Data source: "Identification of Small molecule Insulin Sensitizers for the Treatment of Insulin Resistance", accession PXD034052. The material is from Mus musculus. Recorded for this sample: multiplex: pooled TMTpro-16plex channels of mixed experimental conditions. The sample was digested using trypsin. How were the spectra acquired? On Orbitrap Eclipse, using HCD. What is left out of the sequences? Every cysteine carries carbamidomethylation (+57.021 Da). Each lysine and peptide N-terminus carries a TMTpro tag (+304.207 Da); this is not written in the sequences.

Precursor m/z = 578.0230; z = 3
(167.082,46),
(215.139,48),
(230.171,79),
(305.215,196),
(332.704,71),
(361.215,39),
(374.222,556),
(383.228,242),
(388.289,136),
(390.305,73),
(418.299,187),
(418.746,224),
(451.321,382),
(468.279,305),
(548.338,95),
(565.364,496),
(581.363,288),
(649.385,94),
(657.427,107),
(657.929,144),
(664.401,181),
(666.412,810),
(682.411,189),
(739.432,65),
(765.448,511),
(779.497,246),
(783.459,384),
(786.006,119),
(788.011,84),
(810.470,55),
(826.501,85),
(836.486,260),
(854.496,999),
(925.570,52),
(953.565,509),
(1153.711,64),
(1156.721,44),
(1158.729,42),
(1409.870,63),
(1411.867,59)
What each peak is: {"215.139": "internal-LT", "305.215": "whole tag", "451.321": "y1", "468.279": "b1", "548.338": "y2-17", "565.364": "y2", "581.363": "b2", "649.385": "y3-17", "664.401": "b3-18", "666.412": "y3", "682.411": "b3", "765.448": "b4-18", "779.497": "y4", "783.459": "b4", "826.501": "a5", "836.486": "b5-18", "854.496": "b5", "925.570": "a6", "953.565": "b6"}
Best hit: YLTTAVITNK, probability 0.99
PTMs: only the fixed ones
Theoretical neutral mass: 1731.0428 Da
Intensity explained: 71%
Bond coverage: 9 of 9
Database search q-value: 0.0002
Source protein: Eukaryotic translation initiation factor 3 subunit E (Eif3e, P60229)
Protein's organism: Mus musculus